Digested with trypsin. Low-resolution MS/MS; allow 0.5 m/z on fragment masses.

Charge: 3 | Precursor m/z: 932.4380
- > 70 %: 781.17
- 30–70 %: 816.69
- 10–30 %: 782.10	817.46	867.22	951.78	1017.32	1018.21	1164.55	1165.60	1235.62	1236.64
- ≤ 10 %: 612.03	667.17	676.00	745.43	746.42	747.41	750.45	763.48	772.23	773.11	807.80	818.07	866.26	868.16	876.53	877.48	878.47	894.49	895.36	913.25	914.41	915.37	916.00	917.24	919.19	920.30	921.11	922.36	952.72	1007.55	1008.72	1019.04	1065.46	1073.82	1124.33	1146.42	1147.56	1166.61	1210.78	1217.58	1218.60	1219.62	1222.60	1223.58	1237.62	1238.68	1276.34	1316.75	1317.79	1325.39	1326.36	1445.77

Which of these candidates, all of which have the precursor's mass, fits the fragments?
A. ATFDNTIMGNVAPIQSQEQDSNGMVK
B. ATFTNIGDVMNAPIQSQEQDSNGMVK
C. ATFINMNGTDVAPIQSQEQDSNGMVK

A; ATFDNTIMGNVAPIQSQEQDSNGMVK. Series b and y, matched ions: 20 for A, 13 for B and 14 for C.

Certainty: 99%
Fragment annotation:
750.45 y7
878.47 y8
1007.55 y9
1222.60 y11
781.17 y14(2+)
816.69 y15(2+)
951.78 y18(2+)
1017.32 y19(2+)
763.48 b7
894.49 b8
1065.46 b10
1164.55 b11
1235.62 b12
1445.77 b14
745.43 b7-H2O
746.42 b7-NH3
1147.56 b11-NH3
1217.58 b12-H2O
1218.60 b12-NH3
747.41 b7-NH3 M+1
1165.60 b11 M+1
1219.62 b12-NH3 M+1
1223.58 y11 M+1
1236.64 b12 M+1